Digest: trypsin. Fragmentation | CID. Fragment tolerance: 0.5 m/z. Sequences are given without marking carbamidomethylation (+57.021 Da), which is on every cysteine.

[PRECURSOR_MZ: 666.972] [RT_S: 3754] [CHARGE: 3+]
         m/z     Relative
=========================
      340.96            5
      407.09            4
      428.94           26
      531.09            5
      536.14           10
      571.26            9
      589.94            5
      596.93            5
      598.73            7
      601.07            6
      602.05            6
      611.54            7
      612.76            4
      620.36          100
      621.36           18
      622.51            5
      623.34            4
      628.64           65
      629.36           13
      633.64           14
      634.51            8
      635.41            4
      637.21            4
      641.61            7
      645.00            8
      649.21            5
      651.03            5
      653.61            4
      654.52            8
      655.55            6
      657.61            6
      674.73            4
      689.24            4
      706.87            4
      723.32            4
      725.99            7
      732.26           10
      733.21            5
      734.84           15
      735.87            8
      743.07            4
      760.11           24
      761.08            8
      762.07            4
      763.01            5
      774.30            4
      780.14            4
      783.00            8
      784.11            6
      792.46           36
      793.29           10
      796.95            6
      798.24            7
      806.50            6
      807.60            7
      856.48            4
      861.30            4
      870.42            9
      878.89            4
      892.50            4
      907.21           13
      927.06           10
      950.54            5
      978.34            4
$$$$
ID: DGDKN(+0.98)NDGRIDFDEFLK (0.95)
PTMs: deamidation on N5; Monoisotopic mass: 1997.8967 Da; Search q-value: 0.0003; Neutral mass: 1997.894 Da
Fragment assignments:
407.09  y3
536.14  y4
798.24  y6
620.36  y10 2+
734.84  y12 2+
792.46  y13 2+
571.26  y14 3+
628.64  y16 3+
531.09  b5
645.00  b6
760.11  b7
732.26  b13 2+
870.42  b15 2+
927.06  b16 2+
761.08  b7 13C